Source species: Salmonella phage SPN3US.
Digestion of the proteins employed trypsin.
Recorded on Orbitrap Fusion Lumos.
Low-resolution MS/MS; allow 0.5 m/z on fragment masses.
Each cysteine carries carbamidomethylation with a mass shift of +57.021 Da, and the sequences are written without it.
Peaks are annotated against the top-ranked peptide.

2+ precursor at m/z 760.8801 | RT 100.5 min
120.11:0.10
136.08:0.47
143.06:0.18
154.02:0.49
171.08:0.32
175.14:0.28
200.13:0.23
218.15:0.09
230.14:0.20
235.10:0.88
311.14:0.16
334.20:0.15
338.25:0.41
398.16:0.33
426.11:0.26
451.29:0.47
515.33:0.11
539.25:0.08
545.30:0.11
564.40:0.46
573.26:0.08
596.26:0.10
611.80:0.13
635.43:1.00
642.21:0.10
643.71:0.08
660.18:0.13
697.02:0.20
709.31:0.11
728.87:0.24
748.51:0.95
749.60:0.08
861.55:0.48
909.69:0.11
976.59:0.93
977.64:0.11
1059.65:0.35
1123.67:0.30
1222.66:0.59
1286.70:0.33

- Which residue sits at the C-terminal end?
  Arginine, symbol R.

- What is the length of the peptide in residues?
  12 residues in total.

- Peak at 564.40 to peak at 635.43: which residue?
  A gap of 71.03 fits alanine (A), residue mass 71.04.

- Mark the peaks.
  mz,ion
635.43,y5
748.51,y6
976.59,y8
235.10,b2
861.55,y7
451.29,y3
136.08,imm(Y)
564.40,y4
338.25,y2
398.16,b3
1286.70,y10
1123.67,y9
175.14,y1
660.18,b5
545.30,b4
977.64,y8 isotope
642.21,b5-H2O
643.71,y10++
749.60,y6 isotope

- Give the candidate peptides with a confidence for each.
  SM(ox)YM(ox)DLLALLYR - high, 99%

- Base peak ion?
  The signal at m/z 635.43 corresponds to y5, namely the last 5 residues (ALLYR), charge 1+.

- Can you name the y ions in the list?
  y1, y2, y3, y4, y5, y6, y7, y8, y9 and y10.